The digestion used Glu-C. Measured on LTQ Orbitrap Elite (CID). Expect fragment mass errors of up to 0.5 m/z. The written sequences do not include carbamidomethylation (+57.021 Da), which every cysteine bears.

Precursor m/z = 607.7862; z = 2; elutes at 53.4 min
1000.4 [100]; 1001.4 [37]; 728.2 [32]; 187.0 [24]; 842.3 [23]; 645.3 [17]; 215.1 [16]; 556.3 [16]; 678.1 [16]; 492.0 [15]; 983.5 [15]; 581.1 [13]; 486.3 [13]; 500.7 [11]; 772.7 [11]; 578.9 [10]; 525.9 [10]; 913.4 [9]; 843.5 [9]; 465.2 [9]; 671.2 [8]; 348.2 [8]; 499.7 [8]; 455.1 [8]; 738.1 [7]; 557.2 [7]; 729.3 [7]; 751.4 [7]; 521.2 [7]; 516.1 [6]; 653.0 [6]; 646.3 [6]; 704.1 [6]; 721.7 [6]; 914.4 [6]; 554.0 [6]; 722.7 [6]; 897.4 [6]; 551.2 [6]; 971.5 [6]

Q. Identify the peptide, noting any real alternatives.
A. TISANGDTHIGE - high, 99%

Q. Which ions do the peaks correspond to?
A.
455.1	y4
556.3	y5
671.2	y6
728.2	y7
842.3	y8
913.4	y9
1000.4	y10
500.7	y10++
215.1	b2
897.4	b9
983.5	y10-NH3
187.0	a2 or y2-H2O
729.3	y7 M+1
843.5	y8 M+1
914.4	y9 M+1
1001.4	y10 M+1

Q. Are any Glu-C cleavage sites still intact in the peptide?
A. It has none.

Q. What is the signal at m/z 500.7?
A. That's y10++ at m/z 500.7, in other words the last 10 residues (SANGDTHIGE), charge 2+.

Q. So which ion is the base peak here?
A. m/z 1000.4, ion y10, the last 10 residues (SANGDTHIGE), charge 1+.

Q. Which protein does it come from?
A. Heat shock protein 60, mitochondrial (hsp60, Q09864), residues 180 to 191.